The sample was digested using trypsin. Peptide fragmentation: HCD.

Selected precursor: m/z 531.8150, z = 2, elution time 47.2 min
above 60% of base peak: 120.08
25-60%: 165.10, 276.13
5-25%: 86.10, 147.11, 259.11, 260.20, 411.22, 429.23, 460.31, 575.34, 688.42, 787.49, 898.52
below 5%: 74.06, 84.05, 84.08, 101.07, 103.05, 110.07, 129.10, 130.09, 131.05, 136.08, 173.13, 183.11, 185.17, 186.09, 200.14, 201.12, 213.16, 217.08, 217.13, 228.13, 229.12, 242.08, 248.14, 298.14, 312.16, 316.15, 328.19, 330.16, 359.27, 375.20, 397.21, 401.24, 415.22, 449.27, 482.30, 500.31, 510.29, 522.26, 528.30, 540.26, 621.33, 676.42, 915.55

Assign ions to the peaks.
147.11 [y1] | 260.20 [y2] | 359.27 [y3] | 460.31 [y4] | 575.34 [y5] | 688.42 [y6] | 787.49 [y7] | 915.55 [y8] | 276.13 [b2] | 375.20 [b3] | 129.10 [y1-H2O] | 130.09 [y1-NH3] | 898.52 [y8-NH3] | 449.27 [y8-H2O^2] | 259.11 [b2-NH3] | 248.14 [a2] | 173.13 [internal TV-CO] | 183.11 [internal TV-H2O] | 185.17 [internal VI-CO] | 200.14 [internal QV-CO] | 201.12 [internal TV] | 213.16 [internal VI] | 217.08 [internal DT] | 228.13 [internal QV] | 229.12 [internal ID] | 298.14 [internal DTV-H2O] | 312.16 [internal IDT-H2O] | 316.15 [internal DTV] | 328.19 [internal VID] | 330.16 [internal IDT] | 429.23 [internal VIDT] | 74.06 [Imm-T] | 84.05 [Imm-Q-NH3] | 84.08 [Imm-K-NH3] | 86.10 [Imm-L/I] | 101.07 [Imm-Q] | 120.08 [Imm-F]

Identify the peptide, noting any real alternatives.
FQVIDTVIK, very strong

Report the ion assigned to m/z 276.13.
mz=276.13; ion=b2; description=the first 2 residues (FQ), charge 1+